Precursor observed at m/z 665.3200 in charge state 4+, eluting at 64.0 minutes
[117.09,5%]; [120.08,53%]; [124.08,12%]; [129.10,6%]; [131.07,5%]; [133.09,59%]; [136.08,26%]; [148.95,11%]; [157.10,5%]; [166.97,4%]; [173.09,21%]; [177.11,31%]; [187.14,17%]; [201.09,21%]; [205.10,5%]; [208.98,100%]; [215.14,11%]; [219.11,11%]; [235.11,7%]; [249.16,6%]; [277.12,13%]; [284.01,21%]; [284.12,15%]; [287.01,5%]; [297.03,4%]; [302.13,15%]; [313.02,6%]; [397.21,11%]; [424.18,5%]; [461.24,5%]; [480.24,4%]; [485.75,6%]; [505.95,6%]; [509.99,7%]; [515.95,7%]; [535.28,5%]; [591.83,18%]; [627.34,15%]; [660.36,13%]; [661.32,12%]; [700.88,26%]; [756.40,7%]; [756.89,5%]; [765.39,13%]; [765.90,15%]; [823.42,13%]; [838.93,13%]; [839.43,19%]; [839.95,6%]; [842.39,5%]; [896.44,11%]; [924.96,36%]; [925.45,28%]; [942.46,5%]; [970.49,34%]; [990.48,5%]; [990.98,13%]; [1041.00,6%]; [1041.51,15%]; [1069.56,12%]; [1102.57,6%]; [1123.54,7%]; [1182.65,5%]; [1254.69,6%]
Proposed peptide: AETLYTMGDFEFALVFYHRGYK
ID confidence: highly likely, 90%
Competing matches: -
Mods: none | Elemental formula: C126H176N28O34S | Monoisotopic mass: 2657.2624 Da | Backbone bonds with an ion: 15 of 21 | Species: Homo sapiens | Neutral mass: 2657.251 Da | Order taken from the database: A1-E2, L4-Y5, H18-K22
Marked peaks:
mz,ion
120.08,immonium F
129.10,y1-H2O
136.08,immonium Y
173.09,a2
187.14,internal TL-CO
201.09,b2
215.14,internal TL
219.11,internal FA
277.12,internal FE
284.12,b3-H2O
302.13,b3
397.21,b4-H2O
461.24,internal EFAL
485.75,y7++
535.28,y8++
591.83,y9++
627.34,y10++
660.36,y5
661.32,b6-H2O
700.88,y11++
756.40,y12-H2O++
756.89,y12-NH3++
765.39,y12++
765.90,y12++ M+1
823.42,y6
838.93,y13++
839.43,y13++ M+1
896.44,y14++
924.96,y15++
970.49,y7
990.48,y16++
1041.00,y17++
1069.56,y8
1182.65,y9

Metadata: The sample is from Homo sapiens. Cleaved with trypsin. Ion dissociation was performed by HCD.